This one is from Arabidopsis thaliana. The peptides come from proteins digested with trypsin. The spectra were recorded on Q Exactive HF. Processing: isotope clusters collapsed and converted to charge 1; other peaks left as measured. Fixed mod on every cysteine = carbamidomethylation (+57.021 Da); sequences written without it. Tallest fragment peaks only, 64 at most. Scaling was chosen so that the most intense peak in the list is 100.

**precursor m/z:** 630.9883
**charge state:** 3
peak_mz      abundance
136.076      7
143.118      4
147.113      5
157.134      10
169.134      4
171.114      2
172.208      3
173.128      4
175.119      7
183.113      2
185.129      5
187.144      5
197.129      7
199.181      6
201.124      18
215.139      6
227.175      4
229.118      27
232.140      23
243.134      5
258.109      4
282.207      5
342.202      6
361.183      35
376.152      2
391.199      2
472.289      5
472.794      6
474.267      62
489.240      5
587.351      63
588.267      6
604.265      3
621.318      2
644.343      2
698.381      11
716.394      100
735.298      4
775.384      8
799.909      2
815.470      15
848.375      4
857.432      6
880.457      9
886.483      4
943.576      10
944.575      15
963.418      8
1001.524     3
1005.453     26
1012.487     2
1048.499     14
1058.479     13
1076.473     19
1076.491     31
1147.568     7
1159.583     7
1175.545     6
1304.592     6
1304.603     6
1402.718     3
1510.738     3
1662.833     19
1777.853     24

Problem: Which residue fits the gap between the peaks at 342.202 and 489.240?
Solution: The difference is 147.038, which corresponds to methionine (M) with oxidation, residue mass 147.035.

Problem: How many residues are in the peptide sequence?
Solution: The peptide is 17 residues long.

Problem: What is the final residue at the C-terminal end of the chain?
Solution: Arginine (R)

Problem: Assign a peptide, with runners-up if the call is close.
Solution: IDLM(ox)DKGTDAVEILEGR (99%)

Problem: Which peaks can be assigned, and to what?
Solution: int AV-CO at 143.118, int AV at 171.114, y1 at 175.119, int IL-CO at 199.181, a2 at 201.124, int EI-CO at 215.139, int IL at 227.175, b2 at 229.118, y2 at 232.140, int EI at 243.134, b3 at 342.202, y3 at 361.183, int DLM(ox) at 376.152, y4 at 474.267, b4 at 489.240, y5 at 587.351, b5 at 604.265, y12 2+ at 644.343, y6-H2O at 698.381, y6 at 716.394, y14 2+ at 775.384, y7 at 815.470, y9 at 1001.524, b9 at 1005.453, b10-CH4SO at 1012.487, a10 at 1048.499, b10-H2O at 1058.479, b10 at 1076.491, y11 at 1159.583, b12 at 1304.603, y13 at 1402.718, y15 at 1662.833, y16 at 1777.853

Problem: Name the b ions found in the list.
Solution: b2, b3, b4, b5, b9, b10 and b12.

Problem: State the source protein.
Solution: Phragmoplastin DRP1A (DRP1A, P42697), residues 213 to 229; the same sequence is also encoded elsewhere (other genes: 1).

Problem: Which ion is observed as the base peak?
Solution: The ion observed at m/z 716.394 is y6. It represents the last 6 residues (EILEGR), charge 1+.

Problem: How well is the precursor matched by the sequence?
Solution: The theoretical m/z is 630.9874, which gives an error of +1.4 ppm.